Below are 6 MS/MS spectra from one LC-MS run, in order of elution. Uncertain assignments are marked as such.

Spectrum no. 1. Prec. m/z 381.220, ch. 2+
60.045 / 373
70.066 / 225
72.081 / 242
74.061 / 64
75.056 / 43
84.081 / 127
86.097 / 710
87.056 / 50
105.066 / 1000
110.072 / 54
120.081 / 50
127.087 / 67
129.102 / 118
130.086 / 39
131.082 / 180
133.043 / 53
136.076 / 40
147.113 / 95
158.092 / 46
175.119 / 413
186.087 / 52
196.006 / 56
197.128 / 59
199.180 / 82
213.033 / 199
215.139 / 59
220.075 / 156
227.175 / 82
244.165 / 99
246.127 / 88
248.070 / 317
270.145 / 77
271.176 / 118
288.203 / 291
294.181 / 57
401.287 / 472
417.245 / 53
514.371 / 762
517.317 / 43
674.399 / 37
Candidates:
* MAASLLR (confidence 30%)
Annotation:
- 60.05: immonium S
- 86.10: immonium L/I
- 158.09: y1-17
- 175.12: y1
- 246.13: a3
- 271.18: y2-17
- 288.20: y2
- 401.29: y3

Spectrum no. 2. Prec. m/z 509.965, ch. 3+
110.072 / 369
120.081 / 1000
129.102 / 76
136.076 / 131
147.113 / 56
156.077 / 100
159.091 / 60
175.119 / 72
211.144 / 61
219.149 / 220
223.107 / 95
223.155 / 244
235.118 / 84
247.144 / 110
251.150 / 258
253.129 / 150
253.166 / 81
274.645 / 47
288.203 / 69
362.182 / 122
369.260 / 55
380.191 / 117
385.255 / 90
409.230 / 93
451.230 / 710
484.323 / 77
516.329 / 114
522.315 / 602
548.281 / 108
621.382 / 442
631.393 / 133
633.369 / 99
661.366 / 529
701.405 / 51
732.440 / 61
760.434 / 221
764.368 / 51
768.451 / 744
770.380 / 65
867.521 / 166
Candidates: no reliable match

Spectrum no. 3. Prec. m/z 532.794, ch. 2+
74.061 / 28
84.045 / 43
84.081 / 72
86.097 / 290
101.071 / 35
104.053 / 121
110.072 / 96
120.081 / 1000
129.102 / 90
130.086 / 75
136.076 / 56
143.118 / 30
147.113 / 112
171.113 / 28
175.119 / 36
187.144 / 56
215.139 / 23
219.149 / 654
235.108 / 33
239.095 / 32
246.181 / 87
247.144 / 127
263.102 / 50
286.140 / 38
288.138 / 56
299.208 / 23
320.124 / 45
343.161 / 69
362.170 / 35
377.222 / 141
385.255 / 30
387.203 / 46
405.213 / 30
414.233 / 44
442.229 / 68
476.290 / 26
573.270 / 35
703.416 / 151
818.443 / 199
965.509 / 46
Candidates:
* VFTLC(+57.02)SLPK (confidence 35%)
Annotation:
- 74.06: immonium T
- 84.08: immonium K-17
- 86.10: immonium L/I
- 120.08: immonium F
- 129.10: y1-18
- 130.09: y1-17
- 147.11: y1
- 187.14: int(TL-28)
- 215.14: int(TL)
- 219.15: a2
- 247.14: b2
- 818.44: y7
- 965.51: y8

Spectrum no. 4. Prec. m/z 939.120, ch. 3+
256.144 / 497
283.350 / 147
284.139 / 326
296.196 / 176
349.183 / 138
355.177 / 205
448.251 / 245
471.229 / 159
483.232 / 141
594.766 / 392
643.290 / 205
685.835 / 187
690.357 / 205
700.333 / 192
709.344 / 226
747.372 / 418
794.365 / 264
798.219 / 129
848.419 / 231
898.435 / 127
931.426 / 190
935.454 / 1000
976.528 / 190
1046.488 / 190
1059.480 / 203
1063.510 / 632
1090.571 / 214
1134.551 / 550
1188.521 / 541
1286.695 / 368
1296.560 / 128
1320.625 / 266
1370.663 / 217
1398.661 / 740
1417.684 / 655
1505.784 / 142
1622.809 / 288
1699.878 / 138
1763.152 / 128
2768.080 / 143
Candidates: none found

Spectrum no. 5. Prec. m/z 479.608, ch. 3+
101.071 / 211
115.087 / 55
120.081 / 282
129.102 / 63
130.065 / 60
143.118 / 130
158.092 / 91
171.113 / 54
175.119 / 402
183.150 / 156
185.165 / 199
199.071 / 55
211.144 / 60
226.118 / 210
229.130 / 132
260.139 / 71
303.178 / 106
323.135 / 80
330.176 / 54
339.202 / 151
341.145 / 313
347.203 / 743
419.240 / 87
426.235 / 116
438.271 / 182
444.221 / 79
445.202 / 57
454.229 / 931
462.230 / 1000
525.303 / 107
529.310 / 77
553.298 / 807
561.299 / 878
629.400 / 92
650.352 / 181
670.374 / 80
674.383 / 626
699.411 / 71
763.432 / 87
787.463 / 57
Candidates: no reliable match

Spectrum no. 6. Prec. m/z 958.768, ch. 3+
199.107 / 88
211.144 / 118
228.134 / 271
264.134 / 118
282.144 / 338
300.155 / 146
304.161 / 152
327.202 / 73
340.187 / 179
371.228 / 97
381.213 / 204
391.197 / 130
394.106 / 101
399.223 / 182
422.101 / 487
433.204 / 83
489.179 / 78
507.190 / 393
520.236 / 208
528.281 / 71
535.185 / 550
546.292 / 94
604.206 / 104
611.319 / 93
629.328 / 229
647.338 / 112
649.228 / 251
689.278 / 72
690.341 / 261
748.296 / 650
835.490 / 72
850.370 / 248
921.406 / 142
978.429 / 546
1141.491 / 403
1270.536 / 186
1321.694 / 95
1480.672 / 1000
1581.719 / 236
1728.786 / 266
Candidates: no reliable match

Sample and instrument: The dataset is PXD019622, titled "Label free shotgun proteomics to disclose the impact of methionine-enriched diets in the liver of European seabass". The sample analysed here came from Dicentrarchus labrax. The digesting enzyme was trypsin. The mass spectrometer was Q Exactive.